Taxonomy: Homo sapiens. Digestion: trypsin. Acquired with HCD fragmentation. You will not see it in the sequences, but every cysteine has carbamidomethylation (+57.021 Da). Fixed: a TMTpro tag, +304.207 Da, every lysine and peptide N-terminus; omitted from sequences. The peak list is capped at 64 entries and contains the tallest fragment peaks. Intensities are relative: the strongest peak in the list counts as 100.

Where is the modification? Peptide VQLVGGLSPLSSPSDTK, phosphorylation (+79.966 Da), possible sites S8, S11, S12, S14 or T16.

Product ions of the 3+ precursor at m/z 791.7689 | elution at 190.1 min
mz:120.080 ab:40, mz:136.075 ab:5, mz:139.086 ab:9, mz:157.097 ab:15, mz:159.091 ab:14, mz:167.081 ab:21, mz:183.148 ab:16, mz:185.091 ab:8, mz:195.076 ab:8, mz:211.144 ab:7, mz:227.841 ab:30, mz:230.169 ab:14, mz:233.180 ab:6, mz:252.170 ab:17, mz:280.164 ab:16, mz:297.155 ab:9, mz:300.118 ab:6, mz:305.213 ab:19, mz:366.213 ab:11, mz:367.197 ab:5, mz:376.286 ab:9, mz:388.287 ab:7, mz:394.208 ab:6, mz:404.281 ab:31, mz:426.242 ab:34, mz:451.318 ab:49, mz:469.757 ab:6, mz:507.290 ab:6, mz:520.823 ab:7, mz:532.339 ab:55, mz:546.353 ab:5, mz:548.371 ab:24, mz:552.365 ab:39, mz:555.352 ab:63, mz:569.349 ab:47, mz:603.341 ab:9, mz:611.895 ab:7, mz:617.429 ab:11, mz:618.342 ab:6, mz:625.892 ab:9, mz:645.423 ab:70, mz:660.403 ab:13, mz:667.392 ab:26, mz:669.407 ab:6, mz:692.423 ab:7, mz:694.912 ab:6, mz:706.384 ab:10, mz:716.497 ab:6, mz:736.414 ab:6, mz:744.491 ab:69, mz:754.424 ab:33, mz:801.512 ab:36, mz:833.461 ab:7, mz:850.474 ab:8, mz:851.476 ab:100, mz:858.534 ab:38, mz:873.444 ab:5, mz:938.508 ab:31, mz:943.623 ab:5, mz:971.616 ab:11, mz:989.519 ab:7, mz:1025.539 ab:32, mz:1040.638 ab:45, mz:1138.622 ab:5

The modification lies on S8, hence VQLVGGLS[Phospho]PLSSPSDTK. Compatible with y9²⁺ at 618.342, y7 at 1025.539 and b8 at 1138.622: S8. Not compatible: S11. It is S8, and not S12, that fits y6²⁺ at 469.757, y6 at 938.508 and y7 at 1025.539. Supporting ion data: y5²⁺ at 426.242, y4 at 754.424 and y5 at 851.476. Fit: S8, not S14.

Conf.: secure
Assigned peaks: 157.097 VG internal, 167.081 SP-H2O internal, 183.148 PL-CO internal, 185.091 SP internal, 211.144 PL internal, 300.118 PSD internal, 305.213 cleaved tag, 376.286 a1, 404.281 b1, 426.242 y5²⁺, 451.318 y1, 469.757 y6²⁺, 532.339 b2, 552.365 y2, 617.429 a3, 618.342 y9²⁺, 645.423 b3, 667.392 y3, 716.497 a4, 736.414 y4-H2O, 744.491 b4, 754.424 y4, 801.512 b5, 833.461 y5-H2O, 851.476 y5, 858.534 b6, 938.508 y6, 943.623 a7, 971.616 b7, 1025.539 y7, 1040.638 b8-H3PO4, 1138.622 b8